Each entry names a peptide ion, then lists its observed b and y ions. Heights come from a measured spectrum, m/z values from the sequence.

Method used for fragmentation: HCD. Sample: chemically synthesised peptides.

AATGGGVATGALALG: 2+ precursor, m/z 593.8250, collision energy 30
143.081(8) "b2+", 189.123(100) "y2+", 244.129(5) "b3+",
260.160(6) "y3+", 514.262(11) "b7+", 585.299(12) "b8+",
686.347(7) "b9+", 743.368(10) "b10+", 814.405(52) "b11+",
927.489(36) "b12+"

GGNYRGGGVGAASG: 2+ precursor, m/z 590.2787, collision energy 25
163.071(55) "y2+", 229.093(3) "b3+", 234.108(29) "y3+",
305.146(4) "y4+", 362.167(13) "y5+", 392.156(1) "b4+",
409.699(1) "b9++", 438.210(7) "b10++", 461.235(3) "y6+",
473.728(70) "b11++", 509.247(100) "b12++", 518.257(2) "y7+",
533.257(2) "y12++", 548.258(10) "b5+", 552.763(68) "b13++",
575.278(1) "y8+", 605.279(2) "b6+", 632.300(3) "y9+",
662.300(5) "b7+", 719.322(6) "b8+", 788.401(3) "y10+",
818.390(35) "b9+", 875.412(16) "b10+", 946.449(61) "b11+",
951.464(2) "y11+", 1017.486(54) "b12+"

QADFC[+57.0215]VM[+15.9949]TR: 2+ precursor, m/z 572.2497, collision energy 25
175.119(7) "y1+", 200.103(19) "b2+", 276.167(19) "y2+",
315.130(9) "b3+", 341.654(13) "y5++", 415.188(32) "y6++",
423.202(59) "y3+", 462.198(18) "b4+", 472.702(7) "y7++",
522.270(70) "y4+", 622.229(1) "b5+", 682.301(100) "y5+",
721.297(1) "b6+", 829.370(31) "y6+", 944.396(63) "y7+",
1015.434(14) "y8+"

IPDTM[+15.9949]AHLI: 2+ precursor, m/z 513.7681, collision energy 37
132.102(100) "y1+", 211.144(47) "b2+", 245.186(56) "y2+",
382.245(82) "y3+", 391.679(59) "b7++", 448.221(16) "b8++",
453.282(37) "y4+", 457.226(64) "y8++", 600.317(22) "y5+",
701.365(62) "y6+", 782.350(53) "b7+", 816.392(83) "y7+",
913.445(45) "y8+"